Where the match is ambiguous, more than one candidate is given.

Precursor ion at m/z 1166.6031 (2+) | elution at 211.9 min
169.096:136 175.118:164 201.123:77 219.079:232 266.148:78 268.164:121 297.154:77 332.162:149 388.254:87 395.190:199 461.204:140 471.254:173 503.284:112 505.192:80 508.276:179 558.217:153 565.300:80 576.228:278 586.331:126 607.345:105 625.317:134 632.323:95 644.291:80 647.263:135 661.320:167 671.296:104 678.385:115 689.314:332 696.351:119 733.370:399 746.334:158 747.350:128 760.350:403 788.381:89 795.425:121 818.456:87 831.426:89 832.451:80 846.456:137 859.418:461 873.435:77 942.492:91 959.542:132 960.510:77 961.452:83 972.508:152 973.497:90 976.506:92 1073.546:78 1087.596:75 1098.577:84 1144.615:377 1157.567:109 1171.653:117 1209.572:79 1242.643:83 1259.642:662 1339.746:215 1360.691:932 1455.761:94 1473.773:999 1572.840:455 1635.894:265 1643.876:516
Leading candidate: AM(+15.99)LEDIAVLTN(+0.98)GQLITEDAGLK (prob. 0.99)
Modified residues: oxidation on M2 and deamidation on N11
Molecular formula: C100H170N24O37S
Intensity explained: 68%
Bonds covered: 17 of 21
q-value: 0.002
Stretches of unproven order: A1-M2, A19-K22
Fragment annotation: 1473.773 (y14), 1360.691 (y13), 1259.642 (y12), 1643.876 (y16), 859.418 (b8), 1572.840 (y15), 760.350 (b7), 733.370 (y7), 1144.615 (y11), 689.314 (b6), 576.228 (b5), 219.079 (b2), 661.320 (a6), 558.217 (b5-H2O), 972.508 (b9), 332.162 (b3), 461.204 (b4), 846.456 (y8), 625.317 (b6-CH4SO), 959.542 (y9), 795.425 (b8-CH4SO), 268.164 (b3-CH4SO), 696.351 (b7-CH4SO), 503.284 (y5), 632.323 (y6), 1455.761 (y14-H2O), 831.426 (a8), 388.254 (y4), 505.192 (internal M(+15.99)LED), 1073.546 (b10), 1087.596 (y10)

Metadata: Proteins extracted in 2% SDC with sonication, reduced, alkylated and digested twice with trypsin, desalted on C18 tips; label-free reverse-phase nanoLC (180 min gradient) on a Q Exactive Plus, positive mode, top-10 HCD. The sample: organism: Synechococcus; treatment: cyanophage infection. Digestion of the proteins employed trypsin. Which fragmentation method? HCD.